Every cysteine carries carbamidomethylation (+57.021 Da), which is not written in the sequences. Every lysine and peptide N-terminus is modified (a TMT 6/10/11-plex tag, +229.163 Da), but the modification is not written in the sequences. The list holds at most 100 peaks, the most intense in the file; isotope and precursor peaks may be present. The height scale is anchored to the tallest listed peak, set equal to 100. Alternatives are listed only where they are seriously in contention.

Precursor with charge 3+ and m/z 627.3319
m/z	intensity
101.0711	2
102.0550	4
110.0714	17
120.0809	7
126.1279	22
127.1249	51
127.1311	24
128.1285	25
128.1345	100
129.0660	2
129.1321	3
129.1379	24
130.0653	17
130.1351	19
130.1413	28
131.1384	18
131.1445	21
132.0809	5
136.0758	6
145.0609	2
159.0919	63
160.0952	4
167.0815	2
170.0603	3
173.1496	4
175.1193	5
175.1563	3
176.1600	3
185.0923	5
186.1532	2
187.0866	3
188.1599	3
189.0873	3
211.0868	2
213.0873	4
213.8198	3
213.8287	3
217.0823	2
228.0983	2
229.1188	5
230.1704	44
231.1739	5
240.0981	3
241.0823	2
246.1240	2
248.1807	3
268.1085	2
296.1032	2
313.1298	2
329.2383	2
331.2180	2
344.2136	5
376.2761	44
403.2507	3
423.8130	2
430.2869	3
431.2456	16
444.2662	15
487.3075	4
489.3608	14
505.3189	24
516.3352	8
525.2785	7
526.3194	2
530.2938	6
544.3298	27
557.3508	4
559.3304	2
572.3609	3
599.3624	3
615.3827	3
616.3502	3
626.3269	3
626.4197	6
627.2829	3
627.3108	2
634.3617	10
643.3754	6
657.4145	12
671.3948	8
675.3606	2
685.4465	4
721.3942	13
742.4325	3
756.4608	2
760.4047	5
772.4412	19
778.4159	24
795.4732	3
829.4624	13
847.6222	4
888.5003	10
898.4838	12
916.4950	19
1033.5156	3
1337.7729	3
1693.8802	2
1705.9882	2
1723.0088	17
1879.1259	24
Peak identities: Imm-E = 102.0550, reporter = 126.1279, reporter = 127.1249, reporter = 127.1311, reporter = 128.1285, reporter = 128.1345, reporter = 129.1321, reporter = 129.1379, reporter = 130.1351, reporter = 130.1413, reporter = 131.1384, reporter = 131.1445, int. GS = 145.0609, Imm-W = 159.0919, Imm-W+i = 160.0952, int. SE-28 = 189.0873, int. SE = 217.0823, int. LN[Deamidated] = 229.1188, tag ion = 230.1704, tag ion+i = 231.1739, b1 = 344.2136, y1 = 376.2761, a2 = 403.2507, b2 = 431.2456, y2-18 = 487.3075, y2 = 505.3189, a3 = 516.3352, b3-18 = 526.3194, b3 = 544.3298, y3-18 = 616.3502, y3 = 634.3617, b4 = 657.4145, y4 = 721.3942, y5-18 = 760.4047, b5 = 772.4412, y5 = 778.4159, b6 = 829.4624, a7 = 888.5003, b7-18 = 898.4838, b7 = 916.4950, y7-18 = 1033.5156
Likeliest peptide: NSLLN[Deamidated]GSWGSEEK
Chance of being right: 99%
Runners-up: none found
Mods: deamidation on N5
Formula: C76[13C]8H132N18[15N]2O28
Share of listed intensity explained: 72%
Cleavages seen: 12 of 12

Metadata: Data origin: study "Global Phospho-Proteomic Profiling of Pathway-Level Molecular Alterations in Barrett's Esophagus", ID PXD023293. The sample under study is from Homo sapiens. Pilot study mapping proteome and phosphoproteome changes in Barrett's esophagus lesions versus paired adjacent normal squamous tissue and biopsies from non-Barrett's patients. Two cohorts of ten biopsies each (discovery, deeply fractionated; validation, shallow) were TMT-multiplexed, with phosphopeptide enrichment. Sample conditions: material: esophageal biopsy; multiplexed: Barrett's esophagus, paired adjacent normal and non-Barrett's control biopsies. Proteolysis was carried out with trypsin. The mass spectrometer was Q Exactive HF-X. Fragments with a clear isotope pattern were recalculated as singly charged ions.